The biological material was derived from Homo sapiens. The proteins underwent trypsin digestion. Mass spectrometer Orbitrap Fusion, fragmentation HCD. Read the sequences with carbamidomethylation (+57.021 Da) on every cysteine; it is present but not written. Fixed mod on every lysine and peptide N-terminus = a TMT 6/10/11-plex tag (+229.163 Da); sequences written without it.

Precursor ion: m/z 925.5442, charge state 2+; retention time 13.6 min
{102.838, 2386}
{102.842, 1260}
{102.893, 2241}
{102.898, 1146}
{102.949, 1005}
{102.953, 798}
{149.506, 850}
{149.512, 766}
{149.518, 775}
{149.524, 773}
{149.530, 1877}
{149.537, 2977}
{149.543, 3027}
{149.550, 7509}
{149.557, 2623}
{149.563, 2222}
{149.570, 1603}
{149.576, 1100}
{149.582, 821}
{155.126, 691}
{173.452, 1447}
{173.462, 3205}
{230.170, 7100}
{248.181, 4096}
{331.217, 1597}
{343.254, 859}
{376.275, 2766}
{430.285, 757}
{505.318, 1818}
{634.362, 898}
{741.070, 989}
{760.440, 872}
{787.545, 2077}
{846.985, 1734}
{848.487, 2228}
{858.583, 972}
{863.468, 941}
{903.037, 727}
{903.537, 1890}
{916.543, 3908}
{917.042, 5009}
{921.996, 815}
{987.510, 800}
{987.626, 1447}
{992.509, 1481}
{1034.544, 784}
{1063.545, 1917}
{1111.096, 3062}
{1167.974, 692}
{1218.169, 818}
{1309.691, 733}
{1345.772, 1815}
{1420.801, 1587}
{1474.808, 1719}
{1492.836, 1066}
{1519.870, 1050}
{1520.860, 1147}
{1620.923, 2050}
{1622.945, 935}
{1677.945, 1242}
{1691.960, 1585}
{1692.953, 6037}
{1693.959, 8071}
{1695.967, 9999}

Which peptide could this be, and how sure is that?
TVKAETQEEK (0.99)

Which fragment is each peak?
376.28 y1 | 505.32 y2 | 634.36 y3 | 863.47 y5 | 992.51 y6 | 1063.55 y7 | 1420.80 y8 | 1519.87 y9 | 760.44 y9^2+ | 331.22 b1 | 430.29 b2 | 787.55 b3 | 858.58 b4 | 987.63 b5 | 1345.77 b8 | 1474.81 b9 | 916.54 p-H2O^2+ | 230.17 cleaved tag | 917.04 p-H2O^2+ isotope | 1520.86 y9 isotope

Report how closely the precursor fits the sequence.
A theoretical m/z of 925.5455 puts the error at -1.4 ppm.

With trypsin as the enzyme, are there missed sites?
Cleavage did not occur after K3; the total is 1.

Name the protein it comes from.
Zona pellucida-binding protein 2 (ZPBP2, Q6X784), residues 115 to 124.

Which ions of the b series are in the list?
b1, b2, b3, b4, b5, b8 and b9.